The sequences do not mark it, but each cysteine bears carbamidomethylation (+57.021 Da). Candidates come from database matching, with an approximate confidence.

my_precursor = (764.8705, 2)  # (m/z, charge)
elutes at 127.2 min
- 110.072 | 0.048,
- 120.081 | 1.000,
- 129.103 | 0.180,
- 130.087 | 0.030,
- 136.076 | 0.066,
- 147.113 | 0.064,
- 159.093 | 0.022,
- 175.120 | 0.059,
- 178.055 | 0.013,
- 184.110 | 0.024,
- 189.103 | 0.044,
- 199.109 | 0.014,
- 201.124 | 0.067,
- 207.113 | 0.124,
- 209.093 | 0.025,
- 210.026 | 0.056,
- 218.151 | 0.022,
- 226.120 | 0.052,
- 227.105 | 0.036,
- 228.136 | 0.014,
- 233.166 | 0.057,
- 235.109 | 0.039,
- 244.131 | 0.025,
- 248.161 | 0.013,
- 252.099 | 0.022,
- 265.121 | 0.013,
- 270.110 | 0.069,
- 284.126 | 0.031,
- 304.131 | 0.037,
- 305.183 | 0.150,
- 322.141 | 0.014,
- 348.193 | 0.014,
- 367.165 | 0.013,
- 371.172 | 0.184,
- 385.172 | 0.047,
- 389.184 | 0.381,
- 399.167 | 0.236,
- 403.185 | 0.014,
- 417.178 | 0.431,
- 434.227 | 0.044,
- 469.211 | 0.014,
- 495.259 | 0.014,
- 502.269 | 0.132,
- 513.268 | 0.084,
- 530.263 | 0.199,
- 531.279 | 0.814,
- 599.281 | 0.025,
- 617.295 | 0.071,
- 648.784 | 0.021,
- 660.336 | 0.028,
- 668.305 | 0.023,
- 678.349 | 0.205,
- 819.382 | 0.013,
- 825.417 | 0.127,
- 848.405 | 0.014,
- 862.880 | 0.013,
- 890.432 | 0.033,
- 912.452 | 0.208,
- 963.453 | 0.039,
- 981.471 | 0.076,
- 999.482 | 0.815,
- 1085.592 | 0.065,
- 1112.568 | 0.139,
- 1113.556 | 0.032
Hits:
1) (pyro)-QASFISSFFPEGTK (99%)
PTMs: cyclisation to pyroglutamate on the N-terminus
Precursor mass error: +1.2 ppm
Cleavages seen: 11 of 13
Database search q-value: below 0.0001
Fragment matches: [(120.081, "Imm-F"), (129.103, "y1-18"), (130.087, "y1-17"), (147.113, "y1"), (199.109, "internal-PE-28"), (201.124, "internal-IS"), (207.113, "internal-SF-28"), (209.093, "internal-PE-18"), (227.105, "internal-PE"), (235.109, "internal-SF"), (248.161, "y2"), (252.099, "b3-18"), (270.110, "b3"), (284.126, "internal-PEG"), (304.131, "internal-SSF-18"), (305.183, "y3"), (322.141, "internal-SSF"), (348.193, "internal-SFI"), (385.172, "internal-PEGT"), (389.184, "a4"), (399.167, "b4-18"), (417.178, "b4"), (434.227, "y4"), (469.211, "internal-SSFF"), (502.269, "a5"), (513.268, "y5-18"), (530.263, "b5"), (531.279, "y5"), (599.281, "b6-18"), (617.295, "b6"), (660.336, "y6-18"), (678.349, "y6"), (825.417, "y7"), (912.452, "y8"), (981.471, "y9-18"), (999.482, "y9"), (1112.568, "y10")]

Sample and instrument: Protein digestion was performed with trypsin. The instrument in this experiment was Q Exactive.